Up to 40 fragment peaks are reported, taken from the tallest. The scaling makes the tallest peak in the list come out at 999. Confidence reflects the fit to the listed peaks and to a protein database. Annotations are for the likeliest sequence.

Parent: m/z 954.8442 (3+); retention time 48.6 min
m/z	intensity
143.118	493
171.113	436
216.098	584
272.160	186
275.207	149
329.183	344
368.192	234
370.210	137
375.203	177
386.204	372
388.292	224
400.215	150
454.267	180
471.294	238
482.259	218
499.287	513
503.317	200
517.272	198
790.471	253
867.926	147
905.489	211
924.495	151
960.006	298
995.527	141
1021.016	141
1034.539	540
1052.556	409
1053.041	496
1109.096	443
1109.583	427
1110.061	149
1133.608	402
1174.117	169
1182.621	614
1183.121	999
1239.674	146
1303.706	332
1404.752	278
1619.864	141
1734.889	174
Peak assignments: 275.207: y2 | 388.292: y3 | 503.317: y4 | 790.471: y7 | 905.489: y8 | 1034.539: y9 | 1133.608: y10 | 1303.706: y12 | 1404.752: y13 | 1619.864: y15 | 1734.889: y16 | 867.926: y16^2 | 924.495: y17^2 | 960.006: y18^2 | 995.527: y19^2 | 1052.556: y20^2 | 1109.096: y21^2 | 1182.621: y22^2 | 171.113: b2 | 272.160: b3 | 386.204: b4 | 499.287: b5 | 1174.117: y22-NH3^2 | 368.192: b4-H2O | 482.259: b5-NH3 | 143.118: a2 | 471.294: a5 | 216.098: int TN | 329.183: int TNI | 370.210: int INAA | 375.203: int NIF | 1183.121: y22^2+i
Ranking: {"AVTNIFINAAIDNTTGLVEDTSVDIKK": 0.99}
Mods: none
Error: +3.0 ppm
Explained intensity: 84%
Bond coverage: 20 of 26
Organism: Cellulophaga lytica
Observed mass: 2861.511 Da

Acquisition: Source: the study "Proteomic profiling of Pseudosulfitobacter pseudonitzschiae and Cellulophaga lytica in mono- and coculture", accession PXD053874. Species in the dataset: Cellulophaga lytica and Pseudosulfitobacter pseudonitzschiae. Recorded for this sample: material: cells from agar colonies; medium: RMAR agar (1.2% agar). Peptides were generated by digestion with trypsin. Spectra were acquired by HCD fragmentation; the instrument was Orbitrap Exploris 480.